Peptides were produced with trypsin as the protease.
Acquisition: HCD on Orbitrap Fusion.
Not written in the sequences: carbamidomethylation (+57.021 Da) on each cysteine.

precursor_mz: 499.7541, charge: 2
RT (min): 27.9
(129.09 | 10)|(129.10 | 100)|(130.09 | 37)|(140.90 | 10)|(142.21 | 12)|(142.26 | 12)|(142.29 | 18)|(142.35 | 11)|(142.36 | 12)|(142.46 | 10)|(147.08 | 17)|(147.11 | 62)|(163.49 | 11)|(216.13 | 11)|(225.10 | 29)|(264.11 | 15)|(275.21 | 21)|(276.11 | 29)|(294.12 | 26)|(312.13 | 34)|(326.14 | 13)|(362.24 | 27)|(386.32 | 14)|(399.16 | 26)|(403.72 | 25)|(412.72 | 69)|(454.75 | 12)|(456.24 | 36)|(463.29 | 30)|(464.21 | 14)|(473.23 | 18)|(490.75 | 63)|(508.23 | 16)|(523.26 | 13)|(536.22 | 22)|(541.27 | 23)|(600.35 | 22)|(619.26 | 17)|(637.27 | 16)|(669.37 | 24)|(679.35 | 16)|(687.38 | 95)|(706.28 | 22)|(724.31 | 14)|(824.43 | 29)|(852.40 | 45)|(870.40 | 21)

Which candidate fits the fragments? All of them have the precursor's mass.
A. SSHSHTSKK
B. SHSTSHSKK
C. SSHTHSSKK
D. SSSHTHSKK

(A)
Compare the matched b and y ions: 15 for A, 10 for B, 11 for C and 11 for D.

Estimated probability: 99%
Annotation: 129.10: y1-H2O | 130.09: y1-NH3 | 147.08: a2 | 147.11: y1 | 216.13: internal SK | 225.10: internal SH | 275.21: y2 | 294.12: b3-H2O | 312.13: b3 | 362.24: y3 | 399.16: b4 | 403.72: y7-H2O++ | 412.72: y7++ | 456.24: y8++ | 463.29: y4 | 490.75: precursor-H2O++ | 508.23: a5 | 536.22: b5 | 600.35: y5 | 619.26: b6-H2O | 637.27: b6 | 669.37: y6-H2O | 687.38: y6 | 706.28: b7-H2O | 724.31: b7 | 824.43: y7 | 852.40: b8